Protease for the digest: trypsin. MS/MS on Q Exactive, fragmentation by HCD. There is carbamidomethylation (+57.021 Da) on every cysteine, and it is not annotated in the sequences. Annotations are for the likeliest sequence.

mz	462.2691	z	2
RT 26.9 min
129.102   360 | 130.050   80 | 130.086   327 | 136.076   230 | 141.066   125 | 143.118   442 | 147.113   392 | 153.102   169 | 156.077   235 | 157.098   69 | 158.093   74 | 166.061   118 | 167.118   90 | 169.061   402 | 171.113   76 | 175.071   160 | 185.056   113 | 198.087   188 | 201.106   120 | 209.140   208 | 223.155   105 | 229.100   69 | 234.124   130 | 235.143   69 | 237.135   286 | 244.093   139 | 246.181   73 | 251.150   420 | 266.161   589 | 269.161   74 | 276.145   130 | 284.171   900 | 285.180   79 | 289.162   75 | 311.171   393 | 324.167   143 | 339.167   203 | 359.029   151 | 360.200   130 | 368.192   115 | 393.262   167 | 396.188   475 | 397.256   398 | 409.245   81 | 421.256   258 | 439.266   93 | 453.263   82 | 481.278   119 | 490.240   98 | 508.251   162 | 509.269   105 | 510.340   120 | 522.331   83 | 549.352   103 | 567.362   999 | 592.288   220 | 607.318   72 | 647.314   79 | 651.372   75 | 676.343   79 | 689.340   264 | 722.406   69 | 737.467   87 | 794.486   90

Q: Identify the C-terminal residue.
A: Lysine (K)

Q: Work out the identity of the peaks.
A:
- 147.113: y1 +K
- 284.171: y2 +H
- 397.256: y3 +I
- 510.340: y4 +I
- 567.362: y5 +G
- 737.467: y7 +GL
- 794.486: y8 +G
- 244.093: b3 +EGG
- 129.102: y1-H2O
- 130.086: y1-NH3
- 266.161: y2-H2O
- 169.061: b2-H2O
- 339.167: b4-H2O
- 396.188: b5-H2O
- 509.269: b6-H2O
- 453.263: precursor-H2O++
- 421.256: internal GIIH

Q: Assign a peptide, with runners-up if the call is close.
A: EGGLGIIHK 99%
Likely interfering peptide: HVSPSVSPMTAGGR (3+), giving b2 237.135, y3 289.162, b3 324.167, y4 360.200, b5 508.251, y6 592.288, b6 607.318, y7 689.340